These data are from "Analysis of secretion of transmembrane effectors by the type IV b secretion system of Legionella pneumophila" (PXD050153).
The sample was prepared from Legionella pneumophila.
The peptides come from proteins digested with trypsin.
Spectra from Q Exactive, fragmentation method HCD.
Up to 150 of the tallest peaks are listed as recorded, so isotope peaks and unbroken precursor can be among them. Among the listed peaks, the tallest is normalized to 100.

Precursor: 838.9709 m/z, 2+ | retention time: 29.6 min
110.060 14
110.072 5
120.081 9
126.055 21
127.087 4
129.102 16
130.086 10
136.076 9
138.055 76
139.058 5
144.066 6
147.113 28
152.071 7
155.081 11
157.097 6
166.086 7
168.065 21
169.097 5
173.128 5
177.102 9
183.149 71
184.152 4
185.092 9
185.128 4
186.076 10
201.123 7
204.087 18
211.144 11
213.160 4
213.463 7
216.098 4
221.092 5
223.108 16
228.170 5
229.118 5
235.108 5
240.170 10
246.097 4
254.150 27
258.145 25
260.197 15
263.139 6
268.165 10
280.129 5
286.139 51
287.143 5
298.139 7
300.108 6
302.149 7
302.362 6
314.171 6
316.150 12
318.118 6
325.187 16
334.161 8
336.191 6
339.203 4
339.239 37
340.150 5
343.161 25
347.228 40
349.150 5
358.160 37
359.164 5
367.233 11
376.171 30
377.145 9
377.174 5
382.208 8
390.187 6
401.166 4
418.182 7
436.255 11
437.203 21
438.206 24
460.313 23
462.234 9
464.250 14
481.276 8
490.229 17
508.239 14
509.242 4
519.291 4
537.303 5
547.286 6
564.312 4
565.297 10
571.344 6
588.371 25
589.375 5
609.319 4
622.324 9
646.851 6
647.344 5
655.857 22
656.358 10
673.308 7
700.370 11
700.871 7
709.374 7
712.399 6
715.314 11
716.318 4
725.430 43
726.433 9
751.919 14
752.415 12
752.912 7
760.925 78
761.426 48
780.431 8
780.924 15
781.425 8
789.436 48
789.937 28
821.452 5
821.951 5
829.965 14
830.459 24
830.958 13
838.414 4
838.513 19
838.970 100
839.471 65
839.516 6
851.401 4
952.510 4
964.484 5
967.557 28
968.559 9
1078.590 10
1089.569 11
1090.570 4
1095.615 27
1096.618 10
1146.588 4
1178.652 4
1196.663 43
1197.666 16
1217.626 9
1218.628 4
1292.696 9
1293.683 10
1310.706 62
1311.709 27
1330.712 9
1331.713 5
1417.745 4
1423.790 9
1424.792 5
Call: VGPINTQELHQLSIK
How sure: very strong
Other contenders: none in contention
PTMs: none
Formula: C74H125N21O23
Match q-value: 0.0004
Observed mass: 1675.927 Da
Residues whose order the peaks leave open: E8-L9
Fragment ions:
Imm-H: 110.072
internal GP-CO: 127.087
a2: 129.102
y1-NH3: 130.086
y1: 147.113
internal GP: 155.081
b2: 157.097
internal LS-CO: 173.128
internal PI-CO: 183.149
internal PI-CO iso1: 184.152
internal LS: 201.123
internal PI: 211.144
internal NT: 216.098
b3: 254.150
y2: 260.197
internal GPI: 268.165
internal PIN: 325.187
a4: 339.239
y3: 347.228
b4: 367.233
internal GPIN: 382.208
y4: 460.313
b5-NH3: 464.250
b5: 481.276
b6-H2O: 564.312
b6-NH3: 565.297
y5-NH3: 571.344
y5: 588.371
y5 iso1: 589.375
b11^2: 609.319
y11-H2O^2: 646.851
y11-NH3^2: 647.344
y11^2: 655.857
y11^2 iso1: 656.358
b13-H2O^2: 700.370
b13-H2O^2 iso1: 700.871
b13^2: 709.374
y12^2: 712.399
y6: 725.430
y6 iso1: 726.433
y13-H2O^2: 751.919
y13-H2O^2 iso1: 752.415
y13-H2O^2 iso2: 752.912
y13^2: 760.925
y13^2 iso1: 761.426
y14-H2O^2: 780.431
y14-NH3^2: 780.924
y14-NH3^2 iso1: 781.425
y14^2: 789.436
y14^2 iso1: 789.937
precursor-H2O^2: 829.965
precursor-NH3^2: 830.459
precursor-NH3^2 iso1: 830.958
precursor^2: 838.970
precursor^2 iso1: 839.471
b9: 952.510
y8: 967.557
y8 iso1: 968.559
y9-NH3: 1078.590
b10: 1089.569
b10 iso1: 1090.570
y9: 1095.615
y9 iso1: 1096.618
y10-H2O: 1178.652
y10: 1196.663
y10 iso1: 1197.666
b11: 1217.626
b11 iso1: 1218.628
y11-H2O: 1292.696
y11-NH3: 1293.683
y11: 1310.706
y11 iso1: 1311.709
b12: 1330.712
b12 iso1: 1331.713
b13: 1417.745
y12: 1423.790
y12 iso1: 1424.792